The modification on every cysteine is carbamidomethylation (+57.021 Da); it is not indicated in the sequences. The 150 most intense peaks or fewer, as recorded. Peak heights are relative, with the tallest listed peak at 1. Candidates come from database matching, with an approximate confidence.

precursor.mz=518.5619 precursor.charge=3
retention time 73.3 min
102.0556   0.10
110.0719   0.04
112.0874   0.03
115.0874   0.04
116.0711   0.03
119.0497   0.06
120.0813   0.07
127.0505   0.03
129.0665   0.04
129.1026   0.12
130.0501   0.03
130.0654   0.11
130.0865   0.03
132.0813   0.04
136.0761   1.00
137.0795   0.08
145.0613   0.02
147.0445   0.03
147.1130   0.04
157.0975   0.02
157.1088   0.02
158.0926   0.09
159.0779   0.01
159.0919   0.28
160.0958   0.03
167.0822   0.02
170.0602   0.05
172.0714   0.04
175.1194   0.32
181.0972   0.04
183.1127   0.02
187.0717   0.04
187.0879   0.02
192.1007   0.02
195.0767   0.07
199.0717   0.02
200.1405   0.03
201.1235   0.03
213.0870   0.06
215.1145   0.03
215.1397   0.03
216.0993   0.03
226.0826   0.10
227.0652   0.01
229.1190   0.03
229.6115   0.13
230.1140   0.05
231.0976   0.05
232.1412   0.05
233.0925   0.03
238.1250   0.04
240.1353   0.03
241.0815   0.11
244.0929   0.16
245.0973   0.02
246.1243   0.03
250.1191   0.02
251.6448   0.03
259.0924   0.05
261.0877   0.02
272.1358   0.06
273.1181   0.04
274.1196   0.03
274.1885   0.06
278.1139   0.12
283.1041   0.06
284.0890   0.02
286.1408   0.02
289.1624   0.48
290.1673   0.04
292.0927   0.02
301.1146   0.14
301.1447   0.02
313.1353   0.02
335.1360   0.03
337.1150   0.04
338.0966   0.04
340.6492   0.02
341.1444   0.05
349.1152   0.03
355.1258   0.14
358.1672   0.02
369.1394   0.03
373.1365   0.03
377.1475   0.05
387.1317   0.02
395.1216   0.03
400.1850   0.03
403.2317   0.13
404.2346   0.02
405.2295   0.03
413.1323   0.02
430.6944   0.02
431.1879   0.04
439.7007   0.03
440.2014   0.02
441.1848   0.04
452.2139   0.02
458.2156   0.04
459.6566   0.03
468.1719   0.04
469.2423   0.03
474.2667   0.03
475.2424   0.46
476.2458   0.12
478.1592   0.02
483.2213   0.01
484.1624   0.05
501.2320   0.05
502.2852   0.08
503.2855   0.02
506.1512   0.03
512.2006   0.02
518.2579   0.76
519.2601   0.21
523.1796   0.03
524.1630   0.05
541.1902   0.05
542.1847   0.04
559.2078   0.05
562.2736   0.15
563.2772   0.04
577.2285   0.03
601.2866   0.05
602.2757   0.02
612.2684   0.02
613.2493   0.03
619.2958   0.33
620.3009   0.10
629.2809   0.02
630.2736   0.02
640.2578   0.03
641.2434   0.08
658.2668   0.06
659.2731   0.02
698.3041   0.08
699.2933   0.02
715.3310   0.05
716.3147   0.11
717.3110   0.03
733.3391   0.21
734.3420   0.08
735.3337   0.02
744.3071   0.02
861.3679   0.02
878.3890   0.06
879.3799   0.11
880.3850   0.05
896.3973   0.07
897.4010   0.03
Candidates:
* EENEGVYNGSWGGR - near certain, 99%
Mods: none | Matched intensity: 64% | Bonds covered: 10 of 13 | Protein: Alpha-aminoadipic semialdehyde dehydrogenase (ALDH7A1, P49419) | Protein positions: 49-62 | Taxon: Homo sapiens | Measured neutral mass: 1552.664 Da
Interpreted peaks:
- a1, 102.06
- Imm-R-NH3, 112.09
- internal GS-H2O, 127.05
- internal GV-CO, 129.10
- Imm-Y, 136.08
- Imm-Y isotope, 137.08
- internal GS, 145.06
- internal GV, 157.10
- y1-H2O, 157.11
- y1-NH3, 158.09
- internal EG-CO, 159.08
- Imm-W, 159.09
- Imm-W isotope, 160.10
- internal NG, 172.07
- y1, 175.12
- internal EG, 187.07
- y2-NH3, 215.11
- internal EN-CO, 216.10
- internal EN-H2O, 226.08
- y4-NH3++, 229.61
- y4-NH3++ isotope, 230.11
- a2, 231.10
- y2, 232.14
- y4++, 238.13
- b2-H2O, 241.08
- internal EN, 244.09
- internal EN isotope, 245.10
- internal SW-CO, 246.12
- internal YN-CO, 250.12
- b2, 259.09
- y3-NH3, 272.14
- internal SW, 274.12
- internal YN, 278.11
- internal NEG-H2O, 283.10
- internal EGV, 286.14
- y3, 289.16
- y3 isotope, 290.17
- internal NEG, 301.11
- y6-H2O++, 301.14
- internal YNG, 335.14
- b3-H2O, 355.13
- y7-H2O++, 358.17
- b3, 373.14
- internal NEGV, 400.19
- y8-H2O++, 439.70
- y8-H2O++ isotope, 440.20
- y4-NH3, 458.22
- y4, 475.24
- y4 isotope, 476.25
- b5-H2O, 541.19
- y5, 562.27
- y5 isotope, 563.28
- y6-H2O, 601.29
- y6, 619.30
- y6 isotope, 620.30
- a6, 630.27
- b6-H2O, 640.26
- b6-NH3, 641.24
- b6, 658.27
- b6 isotope, 659.27
- y7-H2O, 715.33
- y7-NH3, 716.31
- y7, 733.34
- y7 isotope, 734.34
- y8-H2O, 878.39
- y8-NH3, 879.38
- y8-NH3 isotope, 880.39
- y8, 896.40
- y8 isotope, 897.40

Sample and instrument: Taxonomy: Homo sapiens. Conditions of this sample: method: Q Exactive, LC-MS/MS. Proteins were cut into peptides with trypsin. Which fragmentation method? HCD.